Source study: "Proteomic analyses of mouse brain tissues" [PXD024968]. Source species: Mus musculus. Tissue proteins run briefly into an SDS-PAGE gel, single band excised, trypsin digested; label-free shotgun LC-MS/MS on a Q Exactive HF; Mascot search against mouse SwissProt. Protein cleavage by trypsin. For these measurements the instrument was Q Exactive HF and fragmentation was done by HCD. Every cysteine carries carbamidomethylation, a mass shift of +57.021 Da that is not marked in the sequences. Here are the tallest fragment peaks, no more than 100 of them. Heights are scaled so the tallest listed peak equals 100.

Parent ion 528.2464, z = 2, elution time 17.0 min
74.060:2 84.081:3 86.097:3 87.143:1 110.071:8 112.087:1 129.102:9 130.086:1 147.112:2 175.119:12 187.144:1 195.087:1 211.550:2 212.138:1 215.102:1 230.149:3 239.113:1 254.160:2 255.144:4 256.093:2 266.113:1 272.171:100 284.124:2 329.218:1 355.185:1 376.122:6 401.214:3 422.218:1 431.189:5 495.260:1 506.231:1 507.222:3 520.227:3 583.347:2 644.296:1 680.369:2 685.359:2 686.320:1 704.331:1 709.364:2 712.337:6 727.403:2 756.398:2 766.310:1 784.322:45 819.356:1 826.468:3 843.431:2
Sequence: HTDPVPDPR plus a sodium ion in place of a proton (+21.982 Da), site not determined
Confidence: 0.85
Peaks accounted for: 74.060: imm. T, 110.071: imm. H, 112.087: imm. R-NH3, 175.119: y1, 239.113: b2, 254.160: y2-H2O, 255.144: y2-NH3, 272.171: y2, 376.122: b3, 431.189: D(+21.98)PVP internal, 680.369: y6, 766.310: b7-H2O, 784.322: b7